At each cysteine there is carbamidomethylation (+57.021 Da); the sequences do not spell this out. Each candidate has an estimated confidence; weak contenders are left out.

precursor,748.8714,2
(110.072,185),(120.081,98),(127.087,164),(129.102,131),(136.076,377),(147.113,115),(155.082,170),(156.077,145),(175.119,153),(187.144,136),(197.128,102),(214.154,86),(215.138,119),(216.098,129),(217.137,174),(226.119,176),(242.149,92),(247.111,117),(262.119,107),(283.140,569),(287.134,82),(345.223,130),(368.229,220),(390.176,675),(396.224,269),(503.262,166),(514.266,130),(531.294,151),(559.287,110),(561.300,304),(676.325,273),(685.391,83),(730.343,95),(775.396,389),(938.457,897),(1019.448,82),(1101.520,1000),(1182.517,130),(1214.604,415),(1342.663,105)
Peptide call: GPQLYYVDSEGLR [99%]
Elemental formula: C67H101N17O22; Calculated monoisotopic mass: 1495.7307 Da; Explained intensity: 67%; Protein: Proteasome subunit beta (PSYICH_LOCUS10432, A0A9P0GI51); Protein's organism: Psylliodes chrysocephalus; Neutral mass: 1495.728 Da; Residues the ladder does not order: G1-P2, S9-E10, G11-L12
What each peak is: 127.09 [a2], 136.08 [immonium Y], 155.08 [b2], 175.12 [y1], 214.15 [int(QL-CO)], 226.12 [int(PQ)], 242.15 [int(QL)], 283.14 [b3], 345.22 [y3], 368.23 [a4], 396.22 [b4], 531.29 [a5], 559.29 [b5], 561.30 [y5], 676.33 [y6], 775.40 [y7], 938.46 [y8], 1101.52 [y9], 1214.60 [y10], 1342.66 [y11]

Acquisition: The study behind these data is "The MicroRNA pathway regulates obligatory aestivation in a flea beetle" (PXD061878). The origin of the sample is Psylliodes chrysocephalus. The sample: material: whole body, adult females (pool of 4). Proteolysis was carried out with trypsin. MS/MS on Q Exactive, fragmentation by HCD.